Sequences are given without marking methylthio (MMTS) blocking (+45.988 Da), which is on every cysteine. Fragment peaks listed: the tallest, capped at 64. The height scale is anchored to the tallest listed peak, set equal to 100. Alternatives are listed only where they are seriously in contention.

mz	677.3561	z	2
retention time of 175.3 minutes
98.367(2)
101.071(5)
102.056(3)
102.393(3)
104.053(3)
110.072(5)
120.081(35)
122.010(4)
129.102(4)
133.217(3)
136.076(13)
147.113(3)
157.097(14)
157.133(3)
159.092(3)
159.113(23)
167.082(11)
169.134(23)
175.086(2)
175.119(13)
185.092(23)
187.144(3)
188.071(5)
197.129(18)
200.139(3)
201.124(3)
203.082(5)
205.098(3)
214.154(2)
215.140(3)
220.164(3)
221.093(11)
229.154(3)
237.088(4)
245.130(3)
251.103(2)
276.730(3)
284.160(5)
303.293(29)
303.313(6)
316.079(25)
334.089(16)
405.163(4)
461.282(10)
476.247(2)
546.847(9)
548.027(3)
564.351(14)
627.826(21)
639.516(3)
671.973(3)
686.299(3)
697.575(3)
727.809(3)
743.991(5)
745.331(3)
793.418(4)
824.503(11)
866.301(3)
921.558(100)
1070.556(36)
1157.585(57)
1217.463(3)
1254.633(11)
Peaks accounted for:
imm(F) 120.081
imm(Y) 136.076
int(PS-28) 157.097
int(PS-18) 167.082
a2 169.134
y1 175.119
int(PS) 185.092
b2 197.129
int(PF) 245.130
b3 284.160
int(PSC-18) 316.079
int(PSC) 334.089
y7^2 461.282
y4 564.351
y10^2 627.826
y6 824.503
y7 921.558
y8 1070.556
y9 1157.585
y10 1254.633
Peptide: VPSCPFIYIIR, probability 99%
Modified residues: only the fixed ones | Monoisotopic mass: 1352.6985 Da | Intensity explained: 69% | Backbone bonds with an ion: 7 of 10 | From protein: Nuclear pore complex protein Nup85 (Nup85, Q8R480) | Protein positions: 48-58 | Protein's organism: Mus musculus | Precursor neutral mass: 1352.698 Da | Residues whose order the peaks leave open: F6-I7, Y8-I10

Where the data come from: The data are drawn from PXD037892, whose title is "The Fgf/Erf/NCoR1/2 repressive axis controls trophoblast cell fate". Sample from Mus musculus. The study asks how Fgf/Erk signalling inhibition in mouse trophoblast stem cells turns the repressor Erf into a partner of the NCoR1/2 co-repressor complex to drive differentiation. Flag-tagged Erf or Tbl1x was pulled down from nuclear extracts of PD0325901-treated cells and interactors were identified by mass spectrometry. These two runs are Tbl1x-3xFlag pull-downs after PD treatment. The sample: strain: TSGFP trophoblast stem cell line; material: trophoblast stem cells; genotype: Tbl1x-3xFlag overexpression; treatment: PD0325901; dose: 3 µM; extract: anti-FLAG co-immunoprecipitation of nuclear extract, on-bead digest; method: Q Exactive HF. Digestion was done with trypsin. For these spectra the fragmentation method was HCD.